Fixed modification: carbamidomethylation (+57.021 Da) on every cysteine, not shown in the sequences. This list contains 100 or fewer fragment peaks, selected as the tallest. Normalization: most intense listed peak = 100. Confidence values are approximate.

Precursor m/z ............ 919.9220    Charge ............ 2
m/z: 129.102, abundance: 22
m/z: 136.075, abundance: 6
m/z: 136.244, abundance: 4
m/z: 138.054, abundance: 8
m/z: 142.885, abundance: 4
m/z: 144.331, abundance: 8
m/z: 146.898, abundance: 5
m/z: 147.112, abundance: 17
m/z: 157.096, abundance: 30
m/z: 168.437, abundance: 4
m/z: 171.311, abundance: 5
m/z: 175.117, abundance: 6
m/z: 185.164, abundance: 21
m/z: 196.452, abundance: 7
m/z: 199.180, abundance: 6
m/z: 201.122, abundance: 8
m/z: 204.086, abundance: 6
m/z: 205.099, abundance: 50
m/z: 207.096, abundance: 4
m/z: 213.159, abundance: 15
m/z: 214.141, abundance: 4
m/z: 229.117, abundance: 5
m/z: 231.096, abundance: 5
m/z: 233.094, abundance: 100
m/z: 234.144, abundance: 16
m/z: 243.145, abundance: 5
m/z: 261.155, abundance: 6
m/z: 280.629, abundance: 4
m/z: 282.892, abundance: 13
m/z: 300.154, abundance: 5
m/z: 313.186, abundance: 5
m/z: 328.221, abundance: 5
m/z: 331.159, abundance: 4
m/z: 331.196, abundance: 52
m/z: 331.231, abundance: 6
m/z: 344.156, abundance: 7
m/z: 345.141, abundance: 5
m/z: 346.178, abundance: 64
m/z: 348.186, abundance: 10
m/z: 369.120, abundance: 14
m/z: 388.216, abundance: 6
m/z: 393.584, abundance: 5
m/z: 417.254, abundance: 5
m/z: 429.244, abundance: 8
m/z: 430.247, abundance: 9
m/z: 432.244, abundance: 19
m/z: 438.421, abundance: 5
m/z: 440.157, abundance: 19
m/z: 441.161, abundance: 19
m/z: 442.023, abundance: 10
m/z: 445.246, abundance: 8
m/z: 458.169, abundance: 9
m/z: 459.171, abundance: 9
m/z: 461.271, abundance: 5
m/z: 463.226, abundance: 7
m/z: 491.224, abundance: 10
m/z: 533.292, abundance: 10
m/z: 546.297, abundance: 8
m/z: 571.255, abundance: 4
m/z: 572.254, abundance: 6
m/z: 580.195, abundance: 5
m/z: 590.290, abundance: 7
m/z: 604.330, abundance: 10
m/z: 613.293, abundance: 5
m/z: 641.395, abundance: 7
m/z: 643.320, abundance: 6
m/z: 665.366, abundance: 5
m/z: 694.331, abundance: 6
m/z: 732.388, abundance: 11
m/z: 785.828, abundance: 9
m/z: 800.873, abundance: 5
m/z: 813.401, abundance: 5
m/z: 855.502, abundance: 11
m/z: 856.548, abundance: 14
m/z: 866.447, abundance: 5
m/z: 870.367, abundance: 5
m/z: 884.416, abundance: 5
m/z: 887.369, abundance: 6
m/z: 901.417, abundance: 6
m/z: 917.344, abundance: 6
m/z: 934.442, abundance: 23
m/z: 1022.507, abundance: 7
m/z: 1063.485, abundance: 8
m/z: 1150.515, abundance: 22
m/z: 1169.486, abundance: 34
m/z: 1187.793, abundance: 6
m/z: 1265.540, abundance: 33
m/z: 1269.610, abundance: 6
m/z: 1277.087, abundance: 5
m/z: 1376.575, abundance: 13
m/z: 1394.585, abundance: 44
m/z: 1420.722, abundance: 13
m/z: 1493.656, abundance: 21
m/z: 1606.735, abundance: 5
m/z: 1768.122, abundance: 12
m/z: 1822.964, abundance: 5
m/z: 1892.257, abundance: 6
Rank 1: TMLVEDSESDQATTPSK
ID confidence: confident, 99%
Mods: none
Molecular formula: C74H123N19O33S
Calculated monoisotopic mass: 1837.8251 Da
Precursor mass error: +2.3 ppm
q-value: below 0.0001
From protein: non-specific serine/threonine protein kinase (MAP4K4, A0A671WA15)
Protein positions: 976-992
Species: Sparus aurata
Measured neutral mass: 1837.829 Da
Fragment annotation:
129.102 y1-H2O
147.112 y1
185.164 int. LV-CO
201.122 int. VE-CO
205.099 a2
213.159 int. LV
229.117 int. VE
233.094 b2
234.144 y2
300.154 int. TTP
313.186 y3-H2O
331.196 y3
346.178 b3
417.254 a4
432.244 y4
445.246 b4
533.292 y5
604.330 y6
732.388 y7
887.369 b8-H2O
934.442 y9
1063.485 y10
1150.515 y11
1265.540 y12
1376.575 y13-H2O
1394.585 y13
1493.656 y14
1606.735 y15

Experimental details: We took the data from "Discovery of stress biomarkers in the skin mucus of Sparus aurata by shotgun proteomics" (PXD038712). Source organism: Sparus aurata. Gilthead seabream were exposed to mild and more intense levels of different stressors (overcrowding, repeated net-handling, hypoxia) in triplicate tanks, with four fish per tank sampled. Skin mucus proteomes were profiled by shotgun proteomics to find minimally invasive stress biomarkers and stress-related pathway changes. Recorded for this sample: material: skin mucus; treatment: hypoxia. The sample was digested using trypsin. These spectra were measured on Q Exactive.